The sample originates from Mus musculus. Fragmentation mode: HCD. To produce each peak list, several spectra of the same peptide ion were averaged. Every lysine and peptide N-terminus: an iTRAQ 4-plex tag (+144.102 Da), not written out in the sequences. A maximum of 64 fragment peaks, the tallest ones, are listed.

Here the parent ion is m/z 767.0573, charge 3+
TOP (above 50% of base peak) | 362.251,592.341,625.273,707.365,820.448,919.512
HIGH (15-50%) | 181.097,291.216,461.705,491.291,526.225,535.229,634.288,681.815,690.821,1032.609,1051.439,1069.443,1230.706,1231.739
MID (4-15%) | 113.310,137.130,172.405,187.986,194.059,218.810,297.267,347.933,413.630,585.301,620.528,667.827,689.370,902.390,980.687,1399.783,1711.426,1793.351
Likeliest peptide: RNS[Phospho]WATEPTLVLDTEAK
Confidence in the match: medium, 80%
Other candidates: RNSWAT[Phospho]EPTLVLDTEAK, very low, 15%
Same sequence; the site is what is uncertain.
Protein match: Apolipoprotein B receptor (Apobr, Q8VBT6)
Fragment assignments under the best match: 291.22 y1; 362.25 y2; 461.71 b6-H2O(2+); 491.29 y3; 526.23 b7-H2O(2+); 535.23 b7(2+); 585.30 b9-H3PO4(2+); 592.34 y4; 625.27 b9-H2O(2+); 634.29 b9(2+); 681.82 b10-H2O(2+); 689.37 y5-H2O; 690.82 b10(2+); 707.37 y5; 820.45 y6; 919.51 y7; 1032.61 y8; 1051.44 b7-H2O; 1069.44 b7; 1230.71 y10